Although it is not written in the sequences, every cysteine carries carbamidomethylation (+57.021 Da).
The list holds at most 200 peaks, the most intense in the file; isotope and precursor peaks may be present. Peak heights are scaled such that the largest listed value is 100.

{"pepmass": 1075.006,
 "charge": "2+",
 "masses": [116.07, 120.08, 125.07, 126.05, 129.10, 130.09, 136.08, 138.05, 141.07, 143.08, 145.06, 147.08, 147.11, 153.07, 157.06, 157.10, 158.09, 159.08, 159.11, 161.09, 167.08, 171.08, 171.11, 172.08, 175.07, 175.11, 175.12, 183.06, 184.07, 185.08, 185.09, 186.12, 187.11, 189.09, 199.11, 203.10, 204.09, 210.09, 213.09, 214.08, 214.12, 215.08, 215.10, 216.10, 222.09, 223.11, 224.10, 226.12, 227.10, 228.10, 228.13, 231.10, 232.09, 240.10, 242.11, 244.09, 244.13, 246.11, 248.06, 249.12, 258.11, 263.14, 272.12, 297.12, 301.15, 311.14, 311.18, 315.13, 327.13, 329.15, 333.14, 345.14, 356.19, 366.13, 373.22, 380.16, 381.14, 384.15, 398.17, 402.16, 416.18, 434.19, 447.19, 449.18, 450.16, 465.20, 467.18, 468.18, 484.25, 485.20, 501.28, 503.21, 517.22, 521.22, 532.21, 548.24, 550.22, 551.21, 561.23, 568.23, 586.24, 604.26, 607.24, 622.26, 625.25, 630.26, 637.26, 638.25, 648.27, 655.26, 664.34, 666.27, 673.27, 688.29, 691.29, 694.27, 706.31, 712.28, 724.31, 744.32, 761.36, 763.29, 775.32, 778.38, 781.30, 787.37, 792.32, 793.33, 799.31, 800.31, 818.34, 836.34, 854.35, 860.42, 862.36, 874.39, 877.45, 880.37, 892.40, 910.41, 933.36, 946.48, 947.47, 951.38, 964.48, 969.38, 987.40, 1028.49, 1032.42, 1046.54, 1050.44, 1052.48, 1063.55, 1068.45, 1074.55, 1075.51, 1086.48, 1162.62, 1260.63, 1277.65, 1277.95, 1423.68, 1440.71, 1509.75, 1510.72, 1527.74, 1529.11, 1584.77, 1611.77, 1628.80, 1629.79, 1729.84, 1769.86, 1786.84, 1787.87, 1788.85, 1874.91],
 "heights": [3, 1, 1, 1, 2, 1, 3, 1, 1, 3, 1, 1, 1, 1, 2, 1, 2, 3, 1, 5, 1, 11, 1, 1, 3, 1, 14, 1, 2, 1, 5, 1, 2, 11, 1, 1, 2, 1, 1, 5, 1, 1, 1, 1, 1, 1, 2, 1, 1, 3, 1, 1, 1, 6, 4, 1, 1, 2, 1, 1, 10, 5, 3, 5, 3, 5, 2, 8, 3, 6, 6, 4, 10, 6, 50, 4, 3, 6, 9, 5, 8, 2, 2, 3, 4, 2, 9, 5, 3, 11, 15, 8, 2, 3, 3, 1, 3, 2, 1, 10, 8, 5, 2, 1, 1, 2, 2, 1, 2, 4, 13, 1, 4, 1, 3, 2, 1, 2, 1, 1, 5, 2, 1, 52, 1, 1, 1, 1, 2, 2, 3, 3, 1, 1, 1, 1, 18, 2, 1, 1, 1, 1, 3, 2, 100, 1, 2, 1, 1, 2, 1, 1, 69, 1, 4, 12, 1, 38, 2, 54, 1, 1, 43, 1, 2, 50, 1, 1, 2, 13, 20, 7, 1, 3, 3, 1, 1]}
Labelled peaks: y(1) +R (175.12) | y(3) +PT (373.22) | y(4) +Q (501.28) | y(5) +Y (664.34) | y(6) +N (778.38) | y(7) +V (877.45) | y(8) +S (964.48) | y(9) +V (1063.55) | y(10) +V (1162.62) | y(11) +D (1277.65) | y(12) +Y (1440.71) | y(13) +S (1527.74) | y(14) +T (1628.80) | y(15) +T (1729.84) | b(2) +ST (189.09) | b(6) (521.22) | b(10) (987.40) | y(1)-NH3 (158.09) | y(3)-NH3 (356.19) | y(4)-NH3 (484.25) | y(6)-NH3 (761.36) | y(7)-NH3 (860.42) | y(8)-H2O (946.48) | y(8)-NH3 (947.47) | y(12)-NH3 (1423.68) | y(13)-NH3 (1510.72) | y(14)-NH3 (1611.77) | b(2)-H2O (171.08) | b(3)-H2O (258.11) | b(4)-H2O (345.14) | b(5)-H2O (402.16) | b(6)-H2O (503.21) | b(7)-H2O (604.26) | b(8)-H2O (691.29) | b(9)-H2O (854.35) | b(10)-H2O (969.38) | b(11)-H2O (1068.45) | a(2) (161.09) | int GT-H2O (141.07) | int SG (145.06) | int SS-CO (147.08) | int SS-H2O (157.06) | int GT (159.08) | int VS-CO (159.11) | int PT-CO (171.11) | int SS (175.07) | int TT-H2O (185.09) | int VN-CO (186.12) | int VS (187.11) | int PT (199.11) | int TT (203.10) | int SSG-H2O (214.08) | int VN (214.12) | int DV (215.10) | int QP (226.12) | int SGT-H2O (228.10) | int SSG (232.09) | int SGT (246.11) | int SVN (301.15) | int TSSG (333.14) | int SYD (366.13) | int SYDV (465.20) | imm. Y (136.08) | b(2)-H2O isotope (172.08) | int SSG-H2O isotope (215.08) | y(14) isotope (1629.79)
Likeliest peptide: STSSGTTSYDVVSVNYQPTR
Certainty: confident
Mods: none | Neutral mass: 2147.997 Da | Peptide ends: one end was not made by the enzyme

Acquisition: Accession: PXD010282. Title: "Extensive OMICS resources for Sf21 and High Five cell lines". Species in the dataset: Spodoptera frugiperda and Trichoplusia ni. Recorded for this sample: strain: Sf21; material: cells; extract: tryptic peptides, high pH reversed-phase prefractionated; method: MaxQuant Andromeda peak list, HCD FTMS. Digest: trypsin. Multiply charged fragments may be listed at their singly charged m/z, since the data were charge-deconvoluted.